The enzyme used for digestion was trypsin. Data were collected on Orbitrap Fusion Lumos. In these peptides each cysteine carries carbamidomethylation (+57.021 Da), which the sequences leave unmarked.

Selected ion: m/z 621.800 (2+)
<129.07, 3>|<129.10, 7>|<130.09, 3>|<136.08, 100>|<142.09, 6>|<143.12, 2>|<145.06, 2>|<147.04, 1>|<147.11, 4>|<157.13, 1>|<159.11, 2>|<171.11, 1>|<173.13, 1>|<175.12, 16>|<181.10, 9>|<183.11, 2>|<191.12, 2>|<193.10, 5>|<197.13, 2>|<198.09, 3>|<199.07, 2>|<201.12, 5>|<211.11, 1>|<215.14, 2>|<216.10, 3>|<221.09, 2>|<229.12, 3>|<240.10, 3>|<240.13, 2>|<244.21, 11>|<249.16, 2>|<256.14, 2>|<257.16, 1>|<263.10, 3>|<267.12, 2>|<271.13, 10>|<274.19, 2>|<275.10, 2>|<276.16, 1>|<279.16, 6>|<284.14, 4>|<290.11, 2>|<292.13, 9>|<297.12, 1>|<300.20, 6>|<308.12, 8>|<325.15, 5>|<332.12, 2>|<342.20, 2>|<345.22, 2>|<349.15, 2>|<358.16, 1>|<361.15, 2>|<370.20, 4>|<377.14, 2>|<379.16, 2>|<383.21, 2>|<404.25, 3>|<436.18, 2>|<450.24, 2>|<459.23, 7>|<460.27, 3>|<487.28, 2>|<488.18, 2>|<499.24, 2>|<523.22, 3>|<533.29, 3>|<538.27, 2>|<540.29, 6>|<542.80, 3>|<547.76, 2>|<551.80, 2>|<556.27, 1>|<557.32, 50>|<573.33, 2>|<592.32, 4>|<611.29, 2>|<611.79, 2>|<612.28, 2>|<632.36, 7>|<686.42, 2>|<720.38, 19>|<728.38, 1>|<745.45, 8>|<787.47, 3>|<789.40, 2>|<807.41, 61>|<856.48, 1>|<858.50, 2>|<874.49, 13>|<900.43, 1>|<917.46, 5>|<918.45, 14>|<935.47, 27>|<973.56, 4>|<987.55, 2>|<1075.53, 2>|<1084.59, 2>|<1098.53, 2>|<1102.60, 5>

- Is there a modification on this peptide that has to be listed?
  Modifications to report: none.

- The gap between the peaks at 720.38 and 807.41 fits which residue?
  The observed gap, 87.03, agrees with the residue mass of serine (S), 87.03.

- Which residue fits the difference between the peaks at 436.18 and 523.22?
  The gap equals 87.04 and corresponds to serine (S), which has a residue mass of 87.03.

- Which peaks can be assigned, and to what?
  175.12 is y1, 274.19 is y2, 460.27 is y3, 557.32 is y4, 720.38 is y5, 807.41 is y6, 935.47 is y7, 1098.53 is y8, 145.06 is b2, 308.12 is b3, 436.18 is b4, 523.22 is b5, 257.16 is y2-NH3, 540.29 is y4-NH3, 789.40 is y6-H2O, 917.46 is y7-H2O, 918.45 is y7-NH3, 459.23 is y7-H2O 2+, 290.11 is b3-H2O, 193.10 is int GY-CO, 198.09 is int QS-H2O, 216.10 is int QS, 221.09 is int GY, 256.14 is int PW-CO, 284.14 is int PW, 292.13 is int YQ, 349.15 is int GYQ, 361.15 is int YQS-H2O, 379.16 is int YQS, 383.21 is int PWV, 136.08 is imm. Y

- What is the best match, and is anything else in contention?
  1. SGYQSYPWVR (prob. 0.99)

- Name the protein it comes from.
  AP-1 complex subunit mu-2, putative (EHI_124460, A0A8U0WP62), residues 406 to 415; it is shared, with other genes numbering 1.

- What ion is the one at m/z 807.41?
  The ion at m/z 807.41 is y6, corresponding to the last 6 residues (SYPWVR), charge 1+.